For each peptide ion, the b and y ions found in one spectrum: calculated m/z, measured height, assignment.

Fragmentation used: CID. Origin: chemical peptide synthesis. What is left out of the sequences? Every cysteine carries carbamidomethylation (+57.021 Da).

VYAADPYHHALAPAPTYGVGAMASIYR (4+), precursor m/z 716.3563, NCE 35
226.137 1 y3++
263.139 2 b2
305.171 1 y5++
334.176 1 b3
338.182 22 y2
352.163 1 b9+++
370.692 3 y6++
375.842 1 b10+++
405.213 1 b4
406.210 1 y7++
413.537 1 b11+++
434.721 1 y8++
437.216 1 b12+++
451.266 29 y3
469.567 1 b13+++
484.255 2 y9++
493.246 1 b14+++
512.766 5 y10++
520.240 3 b5
525.597 1 b15+++
527.741 1 b9++
538.298 69 y4
559.279 1 b16+++
563.259 2 b10++
594.298 4 y11++
609.336 61 y5
613.634 4 b17+++
617.293 2 b6
619.801 3 b11++
632.641 23 b18+++
649.337 1 y19+++
655.320 15 b12++
665.664 44 b19+++
684.671 3 b20+++
693.348 4 y13++
695.023 2 y20+++
703.846 3 b13++
708.350 13 b21+++
728.866 1 y14++
739.365 17 b14++
740.376 47 y6
749.377 1 y21+++
752.030 46 b22+++
775.709 82 b23+++
780.356 1 b7
781.728 1 y22+++
787.891 1 b15++
804.720 33 b24+++
811.413 18 y7
838.415 20 b16++
843.750 4 y24+++
867.429 4 y25+++
868.435 60 y8
869.453 29 y17++
896.769 4 b26+++
904.972 1 y18++
917.415 1 b8
948.457 100 b18++
967.503 3 y9
973.501 1 y19++
997.992 17 b19++
1024.524 4 y10
1026.502 28 b20++
1054.474 1 b9
1062.021 70 b21++
1123.562 1 y21++
1125.511 1 b10
1127.541 6 b22++
1187.588 1 y11
1206.576 3 b24++
1229.602 1 y23++
1238.595 1 b11
1263.118 2 b25++
1265.121 1 y24++
1288.635 1 y12
1300.639 1 y25++
1309.632 2 b12
1344.649 1 b26++
1477.722 1 b14

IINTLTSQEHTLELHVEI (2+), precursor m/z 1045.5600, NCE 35
341.218 1 b3
360.213 1 y3
442.266 4 b4
497.272 14 y4
555.350 3 b5
569.299 1 b10++
610.320 10 y10++
610.356 10 y5
619.822 1 b11++
656.398 3 b6
674.349 1 y11++
676.364 1 b12++
717.865 1 y12++
739.398 11 y6
740.886 5 b13++
743.430 2 b7
768.389 2 y13++
797.428 2 b14++
824.931 1 y14++
852.483 32 y7
871.488 3 b8
875.455 5 y15++
915.491 99 b16++
932.476 19 y16++
953.530 12 y8
980.013 100 b17++
989.018 13 y17++
1000.531 5 b9
1090.589 14 y9
1137.590 9 b10
1219.632 10 y10
1238.638 8 b11
1347.690 5 y11
1351.722 13 b12
1434.722 18 y12
1480.764 27 b13
1535.770 26 y13
1593.848 41 b14
1648.854 3 y14
1730.907 2 b15
1749.902 1 y15
1829.976 1 b16
1863.945 1 y16
1977.029 1 y17

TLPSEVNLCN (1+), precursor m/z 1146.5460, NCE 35
399.224 1 b4
406.175 1 y3
520.218 5 y4
528.266 2 b5
619.287 4 y5
627.335 7 b6
741.378 6 b7
748.329 1 y6
835.361 1 y7
854.462 27 b8
932.414 100 y8
1014.492 21 b9
1045.498 1 y9

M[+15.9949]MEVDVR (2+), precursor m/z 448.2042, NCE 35
175.119 16 y1
274.187 47 y2
279.083 44 b2
374.687 2 y6++
389.214 34 y3
408.126 42 b3
488.283 86 y4
507.194 14 b4
617.325 100 y5
622.221 22 b5
721.290 2 b6
748.366 14 y6

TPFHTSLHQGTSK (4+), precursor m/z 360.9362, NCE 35
147.113 1 y1
199.108 2 b2
234.145 1 y2
242.121 2 b4++
260.640 5 y5++
286.487 1 y8+++
292.645 2 b5++
307.824 3 b8+++
320.170 4 y9+++
329.169 1 y6++
335.193 1 y3
336.161 28 b6++
350.510 3 b9+++
365.856 1 y10+++
369.517 1 b10+++
385.711 2 y7++
392.214 3 y4
403.200 2 b11+++
414.879 27 y11+++
429.227 3 y8++
432.211 3 b12+++
447.230 100 y12+++
461.233 5 b8++
479.751 6 y9++
483.235 1 b4
520.273 2 y5
525.262 1 b9++
548.281 4 y10++
553.773 1 b10++
584.283 1 b5
604.296 1 b11++
621.815 1 y11++
647.812 1 b12++
657.331 1 y6
670.341 1 y12++
671.315 1 b6
770.416 1 y7
784.399 1 b7
857.448 1 y8
958.495 1 y9

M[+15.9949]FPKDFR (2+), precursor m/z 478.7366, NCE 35
175.119 3 y1
260.633 1 b4++
283.158 1 y4++
295.111 4 b2
318.147 1 b5++
322.187 100 y2
331.685 7 y5++
392.164 1 b3
437.214 2 y3
520.259 1 b4
565.309 1 y4
635.286 92 b5
662.362 26 y5
782.354 3 b6
809.430 1 y6

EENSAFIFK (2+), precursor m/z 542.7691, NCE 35
259.092 5 b2
294.181 87 y2
373.135 1 b3
407.265 62 y3
413.727 25 y7++
460.167 1 b4
478.248 2 y8++
531.205 2 b5
554.334 100 y4
625.371 57 y5
678.273 1 b6
712.403 24 y6
791.357 2 b7
826.446 22 y7
938.425 1 b8

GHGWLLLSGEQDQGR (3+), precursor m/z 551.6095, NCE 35
175.119 2 y1
195.088 2 b2
232.140 21 y2
238.117 1 y4++
252.109 1 b3
276.140 2 b5++
302.146 12 y5++
332.682 13 b6++
360.199 21 y3
366.667 11 y6++
389.224 76 b7++
395.178 40 y7++
432.740 61 b8++
438.694 87 y8++
461.251 25 b9++
475.226 60 y4
495.236 54 y9++
525.772 100 b10++
551.273 1 b5
589.801 48 b11++
603.284 67 y5
608.320 1 y11++
647.315 33 b12++
664.357 52 b6
701.360 1 y12++
711.344 36 b13++
729.870 4 y13++
732.327 31 y6
739.855 12 b14++
777.441 68 b7
789.349 52 y7
864.473 26 b8
876.381 58 y8
921.494 9 b9
989.465 6 y9
1050.537 7 b10
1178.595 1 b11

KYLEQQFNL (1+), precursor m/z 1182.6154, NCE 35
393.213 1 y3
405.250 5 b3
521.272 5 y4
534.292 17 b4
649.330 13 y5
662.351 28 b5
778.373 8 y6
790.409 41 b6
891.457 14 y7
937.478 97 b7
1051.521 100 b8
1054.520 14 y8

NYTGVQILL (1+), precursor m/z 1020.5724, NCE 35
358.270 1 y3
379.161 1 b3
436.183 1 b4
486.329 10 y4
535.251 7 b5
585.397 2 y5
642.419 5 y6
663.310 14 b6
743.466 15 y7
776.394 88 b7
889.478 100 b8
906.529 3 y8

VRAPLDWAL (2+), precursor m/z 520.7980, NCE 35
203.139 6 y2
256.177 2 b2
269.179 1 b5++
327.214 2 b3
389.218 4 y3
419.732 13 b7++
424.267 1 b4
455.251 100 b8++
504.245 2 y4
537.351 4 b5
617.329 1 y5
652.378 6 b6
714.382 2 y6
785.419 3 y7
838.457 16 b7
909.494 14 b8
941.520 1 y8

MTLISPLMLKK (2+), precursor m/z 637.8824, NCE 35
233.095 10 b2
275.208 4 y2
346.180 12 b3
365.238 1 y6++
388.292 4 y3
408.754 5 y7++
459.264 10 b4
465.296 3 y8++
519.332 3 y4
521.838 46 y9++
546.296 6 b5
564.830 4 b10++
572.362 23 y10++
632.416 3 y5
643.348 2 b6
729.469 27 y6
756.432 3 b7
816.501 100 y7
887.473 8 b8
929.585 45 y8
1000.557 6 b9
1042.669 22 y9
1128.652 6 b10
1143.717 4 y10

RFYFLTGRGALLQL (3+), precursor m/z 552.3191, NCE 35
260.160 8 y2
304.177 1 b2
307.658 1 b4++
364.200 2 b5++
373.245 8 y3
414.724 5 b6++
443.235 1 b7++
464.782 1 y9++
467.240 1 b3
486.329 4 y4
521.285 3 b8++
521.324 3 y10++
557.366 1 y5
585.314 18 b10++
614.309 3 b4
614.387 3 y6
641.856 57 b11++
676.390 1 y12++
698.398 72 b12++
727.393 2 b5
749.924 1 y13++
762.428 100 b13++
770.488 1 y7
827.510 1 y8
828.440 1 b6
885.462 1 b7
928.557 1 y9
1041.563 1 b8
1041.641 1 y10